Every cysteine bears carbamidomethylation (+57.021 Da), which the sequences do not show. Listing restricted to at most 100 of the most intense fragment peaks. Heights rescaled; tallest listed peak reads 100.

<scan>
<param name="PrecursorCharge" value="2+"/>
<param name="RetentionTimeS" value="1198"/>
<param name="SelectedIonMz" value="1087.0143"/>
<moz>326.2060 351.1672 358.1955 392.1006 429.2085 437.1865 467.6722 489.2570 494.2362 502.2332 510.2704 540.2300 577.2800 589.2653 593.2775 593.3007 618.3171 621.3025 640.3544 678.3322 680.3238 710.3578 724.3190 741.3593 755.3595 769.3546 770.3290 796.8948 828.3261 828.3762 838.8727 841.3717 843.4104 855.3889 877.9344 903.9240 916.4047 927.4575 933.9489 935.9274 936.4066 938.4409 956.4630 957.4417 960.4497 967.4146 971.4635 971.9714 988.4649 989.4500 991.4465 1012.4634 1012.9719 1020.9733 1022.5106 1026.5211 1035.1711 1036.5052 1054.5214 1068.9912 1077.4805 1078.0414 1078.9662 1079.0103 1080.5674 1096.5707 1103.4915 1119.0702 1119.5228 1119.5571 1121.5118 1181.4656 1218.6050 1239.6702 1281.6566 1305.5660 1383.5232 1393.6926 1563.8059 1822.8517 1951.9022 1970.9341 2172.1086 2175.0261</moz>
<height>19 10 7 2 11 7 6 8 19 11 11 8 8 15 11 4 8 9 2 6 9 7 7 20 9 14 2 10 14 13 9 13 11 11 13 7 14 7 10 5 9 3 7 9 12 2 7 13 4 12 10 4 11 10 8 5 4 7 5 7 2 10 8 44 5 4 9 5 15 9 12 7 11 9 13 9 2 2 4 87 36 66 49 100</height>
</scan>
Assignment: AGDHIVSSSTVYGGTYNLFAN - 85%
Mass error: +0.8 ppm
Bonds covered: 9 of 20
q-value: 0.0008
Protein match: O-acetylhomoserine/O-acetylserine sulfhydrylase (Amuc_2013, B2UP52)
Position in protein: 101-121
Taxon: Akkermansia muciniphila
Observed mass: 2172.014 Da
Termini: one end was not made by the enzyme
Residues whose order the peaks leave open: A1-I5, S8-V11, G13-T15, Y16-N17, F19-A20
Assignments: 1822.85 b18, 1951.90 b19-H2O, 741.36 y6, 494.24 b5, 1119.52 y10, 855.39 b17++, 1020.97 b20++, 351.17 y3, 680.32 b7, 956.46 y9, 724.32 y6-NH3, 1036.51 b11-H2O, 1026.52 a11, 1054.52 b11, 593.30 b6, 1012.46 b20-NH3++, 938.44 y9-H2O

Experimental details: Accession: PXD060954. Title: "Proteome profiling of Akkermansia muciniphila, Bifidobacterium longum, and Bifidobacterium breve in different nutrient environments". Species: Akkermansia muciniphila ATCC BAA-835. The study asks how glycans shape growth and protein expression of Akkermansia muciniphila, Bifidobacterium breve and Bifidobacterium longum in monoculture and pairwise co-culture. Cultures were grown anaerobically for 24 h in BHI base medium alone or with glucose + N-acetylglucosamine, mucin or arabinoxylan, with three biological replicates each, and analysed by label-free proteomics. Sample details: strain: ATCC BAA-835; treatment: monoculture; medium: BHI base medium; material: cell pellet; time: 24 h. The digesting enzyme was trypsin. The data come from timsTOF Pro.